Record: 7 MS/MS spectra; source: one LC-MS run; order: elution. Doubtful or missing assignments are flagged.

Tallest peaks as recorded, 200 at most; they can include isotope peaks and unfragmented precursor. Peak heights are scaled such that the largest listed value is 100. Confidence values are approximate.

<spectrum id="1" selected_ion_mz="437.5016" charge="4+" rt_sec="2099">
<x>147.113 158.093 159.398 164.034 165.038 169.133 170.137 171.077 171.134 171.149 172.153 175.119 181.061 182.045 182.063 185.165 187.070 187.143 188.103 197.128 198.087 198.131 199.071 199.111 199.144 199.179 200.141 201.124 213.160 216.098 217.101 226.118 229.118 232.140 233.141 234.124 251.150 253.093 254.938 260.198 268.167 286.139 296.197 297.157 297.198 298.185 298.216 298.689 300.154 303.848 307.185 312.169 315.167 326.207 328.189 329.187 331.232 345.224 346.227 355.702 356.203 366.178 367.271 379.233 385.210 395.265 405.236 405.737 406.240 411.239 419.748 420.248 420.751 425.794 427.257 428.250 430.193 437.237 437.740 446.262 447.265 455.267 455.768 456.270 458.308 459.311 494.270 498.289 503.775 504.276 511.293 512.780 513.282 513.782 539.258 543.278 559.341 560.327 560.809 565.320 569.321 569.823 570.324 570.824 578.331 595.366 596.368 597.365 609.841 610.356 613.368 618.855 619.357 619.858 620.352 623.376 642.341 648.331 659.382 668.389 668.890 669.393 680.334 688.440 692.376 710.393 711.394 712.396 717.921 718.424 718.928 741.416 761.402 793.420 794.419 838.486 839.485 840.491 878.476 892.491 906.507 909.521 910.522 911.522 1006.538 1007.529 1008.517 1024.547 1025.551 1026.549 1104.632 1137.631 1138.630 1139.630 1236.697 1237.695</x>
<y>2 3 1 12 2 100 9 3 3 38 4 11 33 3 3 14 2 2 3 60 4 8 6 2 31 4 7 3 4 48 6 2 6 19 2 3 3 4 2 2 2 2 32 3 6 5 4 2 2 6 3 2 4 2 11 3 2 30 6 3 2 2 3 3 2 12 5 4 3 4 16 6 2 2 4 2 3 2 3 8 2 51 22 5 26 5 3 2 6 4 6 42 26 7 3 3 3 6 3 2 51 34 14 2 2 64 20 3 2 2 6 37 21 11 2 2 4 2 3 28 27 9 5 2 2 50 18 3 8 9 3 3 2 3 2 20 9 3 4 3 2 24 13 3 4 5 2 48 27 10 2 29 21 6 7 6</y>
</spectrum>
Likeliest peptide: SQPVVVIDAKDHLLGR [0.99]
Explained peaks:
- 158.09: y1-NH3
- 169.13: PV-CO internal
- 170.14: PV-CO internal isotope
- 171.15: VV-CO internal
- 172.15: VV-CO internal isotope
- 175.12: y1
- 185.17: VI-CO internal
- 187.07: DA internal
- 188.10: a2
- 197.13: PV internal
- 198.09: b2-H2O
- 198.13: PV internal isotope
- 199.07: b2-NH3
- 199.14: VV internal
- 200.14: AK internal
- 201.12: ID-CO internal
- 213.16: VI internal
- 216.10: b2
- 217.10: b2 isotope
- 226.12: QP internal
- 229.12: ID internal
- 232.14: y2
- 233.14: y2 isotope
- 251.15: HL internal
- 253.09: DH internal
- 296.20: PVV internal
- 297.20: PVV internal isotope
- 298.19: y5++
- 298.69: y5++ isotope
- 300.15: IDA internal
- 303.85: y8+++
- 315.17: DAK internal
- 328.19: VID internal
- 345.22: y3
- 346.23: y3 isotope
- 355.70: y6++
- 356.20: y6++ isotope
- 366.18: DHL internal
- 395.27: PVVV internal
- 411.24: y7-NH3++
- 419.75: y7++
- 420.25: y7++ isotope
- 420.75: y7++ 2nd isotope
- 427.26: VVID internal
- 428.25: IDAK internal
- 430.19: DAKD internal
- 446.26: y8-H2O++
- 455.27: y8++
- 455.77: y8++ isotope
- 456.27: y8++ 2nd isotope
- 458.31: y4
- 459.31: y4 isotope
- 494.27: KDHL internal
- 503.78: y9-H2O++
- 504.28: y9-H2O++ isotope
- 512.78: y9++
- 513.28: y9++ isotope
- 513.78: y9++ 2nd isotope
- 560.81: y10-NH3++
- 569.32: y10++
- 569.82: y10++ isotope
- 570.32: y10++ 2nd isotope
- 570.82: y10++ 3rd isotope
- 595.37: y5
- 596.37: y5 isotope
- 610.36: b6
- 618.86: y11++
- 619.36: y11++ isotope
- 619.86: y11++ 2nd isotope
- 623.38: PVVVID internal
- 659.38: y12-H2O++
- 668.39: y12++
- 668.89: y12++ isotope
- 669.39: y12++ 2nd isotope
- 710.39: y6
- 711.39: y6 isotope
- 712.40: y6 2nd isotope
- 717.92: y13++
- 718.42: y13++ isotope
- 718.93: y13++ 2nd isotope
- 838.49: y7
- 839.49: y7 isotope
- 840.49: y7 2nd isotope
- 909.52: y8
- 910.52: y8 isotope
- 911.52: y8 2nd isotope
- 1006.54: y9-H2O
- 1007.53: y9-NH3
- 1024.55: y9
- 1025.55: y9 isotope
- 1026.55: y9 2nd isotope
- 1137.63: y10
- 1138.63: y10 isotope
- 1139.63: y10 2nd isotope
- 1236.70: y11
- 1237.70: y11 isotope

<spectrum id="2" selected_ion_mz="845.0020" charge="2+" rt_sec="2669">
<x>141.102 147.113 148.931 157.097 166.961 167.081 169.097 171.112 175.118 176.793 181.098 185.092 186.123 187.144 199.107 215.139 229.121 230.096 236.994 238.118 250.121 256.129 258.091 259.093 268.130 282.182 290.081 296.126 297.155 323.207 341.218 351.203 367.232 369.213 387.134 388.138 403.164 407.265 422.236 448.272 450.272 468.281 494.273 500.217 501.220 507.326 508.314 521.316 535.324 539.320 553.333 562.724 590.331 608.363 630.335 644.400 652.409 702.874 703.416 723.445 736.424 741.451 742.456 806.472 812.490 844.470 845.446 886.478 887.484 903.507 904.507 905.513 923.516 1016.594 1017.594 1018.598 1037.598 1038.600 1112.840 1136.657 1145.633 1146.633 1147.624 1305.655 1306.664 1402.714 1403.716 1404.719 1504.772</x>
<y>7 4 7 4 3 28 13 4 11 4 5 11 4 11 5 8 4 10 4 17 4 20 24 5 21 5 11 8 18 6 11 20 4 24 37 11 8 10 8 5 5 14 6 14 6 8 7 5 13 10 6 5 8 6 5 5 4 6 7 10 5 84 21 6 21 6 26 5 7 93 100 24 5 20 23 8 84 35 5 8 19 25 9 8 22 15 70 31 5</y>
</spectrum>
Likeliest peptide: ALPASLVPQAPPVLTSK [0.95]
Explained peaks:
- 147.11: y1
- 238.12: PAS-H2O internal
- 256.13: PAS internal
- 282.18: b3
- 297.16: PQA internal
- 369.21: LPAS internal
- 407.27: PPVL internal
- 422.24: b5-H2O
- 448.27: y4
- 468.28: PASLV internal
- 508.31: PPVLT internal
- 535.32: b6-H2O
- 553.33: b6
- 590.33: PQAPPV internal
- 644.40: y6
- 652.41: b7
- 723.45: y7-H2O
- 741.45: y7
- 742.46: y7 isotope
- 812.49: y8
- 923.52: y9-NH3
- 1037.60: y10
- 1038.60: y10 isotope
- 1136.66: y11

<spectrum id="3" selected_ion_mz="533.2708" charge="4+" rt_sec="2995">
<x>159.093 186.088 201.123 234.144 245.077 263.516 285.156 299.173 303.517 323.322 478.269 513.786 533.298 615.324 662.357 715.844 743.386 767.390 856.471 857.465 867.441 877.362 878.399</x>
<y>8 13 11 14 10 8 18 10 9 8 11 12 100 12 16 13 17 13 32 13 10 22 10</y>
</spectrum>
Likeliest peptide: FKNNEDELNAVIQHLMSK [0.90]
Explained peaks:
- 186.09: NA internal
- 234.14: y2
- 245.08: ED internal
- 285.16: NAV internal
- 299.17: LNA internal
- 478.27: y4
- 513.79: y9++
- 615.32: y5
- 743.39: y6
- 856.47: y7
- 877.36: b7

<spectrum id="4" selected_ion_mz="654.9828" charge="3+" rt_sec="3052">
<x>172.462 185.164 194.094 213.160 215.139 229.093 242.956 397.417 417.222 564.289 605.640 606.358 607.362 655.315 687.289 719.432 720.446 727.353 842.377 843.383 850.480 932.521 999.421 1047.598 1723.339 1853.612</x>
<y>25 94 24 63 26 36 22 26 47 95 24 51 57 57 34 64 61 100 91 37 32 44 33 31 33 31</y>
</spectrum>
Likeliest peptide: LVLASNFDNFDYFNQR [0.90]
Explained peaks:
- 185.16: a2
- 213.16: b2
- 417.22: y3
- 564.29: y4
- 727.35: y5
- 842.38: y6
- 843.38: y6 isotope

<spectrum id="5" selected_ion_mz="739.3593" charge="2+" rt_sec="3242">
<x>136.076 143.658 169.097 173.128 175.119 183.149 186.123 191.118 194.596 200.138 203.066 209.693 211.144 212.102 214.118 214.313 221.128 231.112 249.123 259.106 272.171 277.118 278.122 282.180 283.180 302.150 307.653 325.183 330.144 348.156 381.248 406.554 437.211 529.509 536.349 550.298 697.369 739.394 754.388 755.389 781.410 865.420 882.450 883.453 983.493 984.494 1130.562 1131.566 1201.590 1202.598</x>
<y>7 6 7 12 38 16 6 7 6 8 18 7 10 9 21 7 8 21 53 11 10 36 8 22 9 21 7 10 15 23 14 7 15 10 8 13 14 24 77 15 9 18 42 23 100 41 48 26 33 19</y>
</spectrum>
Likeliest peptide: EFAFTQGFLFDR [0.99]
Explained peaks:
- 175.12: y1
- 249.12: a2
- 259.11: b2-H2O
- 277.12: b2
- 278.12: b2 isotope
- 330.14: b3-H2O
- 348.16: b3
- 437.21: y3
- 550.30: y4
- 697.37: y5
- 754.39: y6
- 755.39: y6 isotope
- 865.42: y7-NH3
- 882.45: y7
- 883.45: y7 isotope
- 983.49: y8
- 984.49: y8 isotope
- 1130.56: y9
- 1131.57: y9 isotope
- 1201.59: y10
- 1202.60: y10 isotope

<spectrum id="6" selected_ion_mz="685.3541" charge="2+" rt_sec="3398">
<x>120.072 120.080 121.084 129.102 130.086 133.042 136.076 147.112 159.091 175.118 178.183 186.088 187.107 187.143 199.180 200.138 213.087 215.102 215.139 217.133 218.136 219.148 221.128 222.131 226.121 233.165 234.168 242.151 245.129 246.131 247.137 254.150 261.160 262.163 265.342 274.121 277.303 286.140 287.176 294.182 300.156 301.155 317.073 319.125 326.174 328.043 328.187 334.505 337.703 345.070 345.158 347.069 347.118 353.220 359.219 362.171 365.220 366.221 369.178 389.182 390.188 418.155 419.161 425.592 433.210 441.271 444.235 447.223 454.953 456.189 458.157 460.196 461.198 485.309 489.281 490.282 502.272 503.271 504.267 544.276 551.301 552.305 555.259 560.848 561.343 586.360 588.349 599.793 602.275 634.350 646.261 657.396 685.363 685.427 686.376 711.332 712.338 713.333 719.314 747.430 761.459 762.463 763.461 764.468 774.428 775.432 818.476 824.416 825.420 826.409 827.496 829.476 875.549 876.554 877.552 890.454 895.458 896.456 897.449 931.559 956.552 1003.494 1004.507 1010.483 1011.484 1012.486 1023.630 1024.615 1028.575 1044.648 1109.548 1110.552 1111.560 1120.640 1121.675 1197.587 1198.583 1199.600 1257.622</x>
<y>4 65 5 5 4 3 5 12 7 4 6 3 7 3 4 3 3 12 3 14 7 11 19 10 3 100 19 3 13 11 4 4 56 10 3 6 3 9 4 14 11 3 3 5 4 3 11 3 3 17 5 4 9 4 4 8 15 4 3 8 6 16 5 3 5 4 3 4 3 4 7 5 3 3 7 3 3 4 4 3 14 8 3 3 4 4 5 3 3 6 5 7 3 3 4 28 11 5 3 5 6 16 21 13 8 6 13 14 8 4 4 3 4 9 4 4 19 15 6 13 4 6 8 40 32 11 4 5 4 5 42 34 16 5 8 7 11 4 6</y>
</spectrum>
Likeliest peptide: LFVDAIC[Carbamidomethyl]WAFK [0.99]
Explained peaks:
- 120.08: Imm-F
- 121.08: Imm-F isotope
- 129.10: y1-H2O
- 130.09: y1-NH3
- 133.04: Imm-C(cam)
- 147.11: y1
- 159.09: Imm-W
- 187.11: VD-CO internal
- 215.10: VD internal
- 233.17: a2
- 234.17: a2 isotope
- 261.16: b2
- 262.16: b2 isotope
- 274.12: IC[Carbamidomethyl] internal
- 286.14: VDA internal
- 294.18: y2
- 300.16: DAI internal
- 319.13: C[Carbamidomethyl]W-CO internal
- 345.16: AIC[Carbamidomethyl] internal
- 347.12: C[Carbamidomethyl]W internal
- 362.17: FVD internal
- 365.22: y3
- 366.22: y3 isotope
- 418.16: C[Carbamidomethyl]WA internal
- 419.16: C[Carbamidomethyl]WA internal isotope
- 433.21: FVDA internal
- 551.30: y4
- 552.31: y4 isotope
- 711.33: y5
- 712.34: y5 isotope
- 824.42: y6
- 825.42: y6 isotope
- 895.46: y7
- 896.46: y7 isotope
- 1010.48: y8
- 1011.48: y8 isotope
- 1012.49: y8 2nd isotope
- 1109.55: y9
- 1110.55: y9 isotope
- 1111.56: y9 2nd isotope

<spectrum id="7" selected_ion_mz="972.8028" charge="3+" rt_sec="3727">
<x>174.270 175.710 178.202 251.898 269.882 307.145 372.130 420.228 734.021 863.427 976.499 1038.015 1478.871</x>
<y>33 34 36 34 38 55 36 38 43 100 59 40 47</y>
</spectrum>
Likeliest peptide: YLSDIMELPGVYSDDELLSQLDLC[Carbamidomethyl]K [0.60]
Explained peaks:
- 307.15: y2
- 420.23: y3
- 863.43: y7
- 976.50: y8

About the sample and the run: Derived from Saccharomyces cerevisiae. The study asks when and how the nonsense-mediated mRNA decay factors Upf1, Upf2 and Upf3 associate with ribosomes in yeast. FLAG-tagged wild-type and mutant Upf proteins were immunopurified with their bound ribosomes, and the input and immunopurified ribosome fractions were analysed by mass spectrometry. Biological triplicates of each strain were measured in technical triplicate. Sample conditions: method: Orbitrap Fusion Lumos, C-terminal FLAG tag dataset. The protease here was trypsin.